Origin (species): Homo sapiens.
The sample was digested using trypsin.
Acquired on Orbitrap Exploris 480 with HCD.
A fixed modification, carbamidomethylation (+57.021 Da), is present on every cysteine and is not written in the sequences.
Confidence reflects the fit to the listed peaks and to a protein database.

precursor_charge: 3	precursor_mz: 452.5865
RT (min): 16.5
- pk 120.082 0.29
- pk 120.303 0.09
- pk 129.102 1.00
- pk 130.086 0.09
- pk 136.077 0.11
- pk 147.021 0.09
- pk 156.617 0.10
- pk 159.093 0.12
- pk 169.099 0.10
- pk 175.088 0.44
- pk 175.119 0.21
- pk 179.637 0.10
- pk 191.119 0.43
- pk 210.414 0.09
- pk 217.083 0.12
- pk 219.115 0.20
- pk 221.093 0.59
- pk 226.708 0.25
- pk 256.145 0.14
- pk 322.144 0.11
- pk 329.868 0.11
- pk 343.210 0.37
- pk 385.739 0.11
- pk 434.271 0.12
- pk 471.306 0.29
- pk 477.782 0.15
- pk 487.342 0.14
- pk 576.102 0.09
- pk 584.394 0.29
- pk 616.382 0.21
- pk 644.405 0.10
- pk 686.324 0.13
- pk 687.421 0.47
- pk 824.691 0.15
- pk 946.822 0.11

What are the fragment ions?
159.093 = immonium W, 169.099 = b2-17, 175.119 = y1, 343.210 = y3, 385.739 = y6^2, 471.306 = y4, 477.782 = y8^2, 584.394 = y5

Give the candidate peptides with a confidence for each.
GKTDSPWIKPAR
Match probability: 0.99

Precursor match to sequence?
The calculated m/z comes out at 452.5859, for an error of +1.4 ppm.

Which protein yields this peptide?
Histone-lysine N-methyltransferase EHMT1 (EHMT1, Q9H9B1), residues 431 to 442.